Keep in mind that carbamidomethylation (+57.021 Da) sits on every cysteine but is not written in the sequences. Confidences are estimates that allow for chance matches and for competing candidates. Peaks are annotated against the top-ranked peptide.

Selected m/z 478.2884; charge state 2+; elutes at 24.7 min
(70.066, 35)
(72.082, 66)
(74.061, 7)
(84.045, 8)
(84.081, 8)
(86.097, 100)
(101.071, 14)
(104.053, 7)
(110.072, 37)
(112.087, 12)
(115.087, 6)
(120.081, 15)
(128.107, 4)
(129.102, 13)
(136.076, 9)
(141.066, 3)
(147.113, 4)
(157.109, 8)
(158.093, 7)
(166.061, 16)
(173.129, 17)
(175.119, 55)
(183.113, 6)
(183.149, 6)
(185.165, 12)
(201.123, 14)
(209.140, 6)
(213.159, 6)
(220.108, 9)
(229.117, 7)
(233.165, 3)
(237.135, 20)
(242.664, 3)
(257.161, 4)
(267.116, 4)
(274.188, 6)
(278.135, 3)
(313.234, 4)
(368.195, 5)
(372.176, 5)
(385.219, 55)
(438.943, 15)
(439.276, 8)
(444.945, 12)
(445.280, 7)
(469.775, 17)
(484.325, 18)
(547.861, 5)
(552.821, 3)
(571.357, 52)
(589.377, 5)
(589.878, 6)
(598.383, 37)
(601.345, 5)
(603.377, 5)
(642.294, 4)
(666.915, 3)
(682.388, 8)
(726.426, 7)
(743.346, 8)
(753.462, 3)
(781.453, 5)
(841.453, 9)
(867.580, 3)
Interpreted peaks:
y1 +R 175.119
y2 +V 274.188
y5 +PSL 571.357
b3 +RID 385.219
b6 +PSL 682.388
b7 +V 781.453
y1-H2O 157.109
y1-NH3 158.093
y2-NH3 257.161
b3-NH3 368.195
a7 753.462
p-NH3²⁺ 469.775
int(SL-CO) 173.129
int(SL-H2O) 183.113
int(LV-CO) 185.165
int(SL) 201.123
int(LV) 213.159
int(ID) 229.117
immonium P 70.066
immonium V 72.082
immonium L/I 86.097
immonium R-NH3 112.087
Call: RIDPSLVR (confidence 0.90)
Modifications: none
Matched intensity: 57%
Source protein: DUF885 domain-containing protein (MXAN_2860, Q1D8F2)
Organism: Myxococcus xanthus
Neutral mass: 954.562 Da
Residues whose order the peaks leave open: R1-D3, P4-L6

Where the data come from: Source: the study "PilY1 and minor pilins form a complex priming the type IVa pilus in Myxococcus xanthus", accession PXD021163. The origin of the sample is Myxococcus xanthus DK 1622. Conditions of this sample: strain: DK1622 derivative. Proteolysis: trypsin. Mass spectrometer: Q Exactive.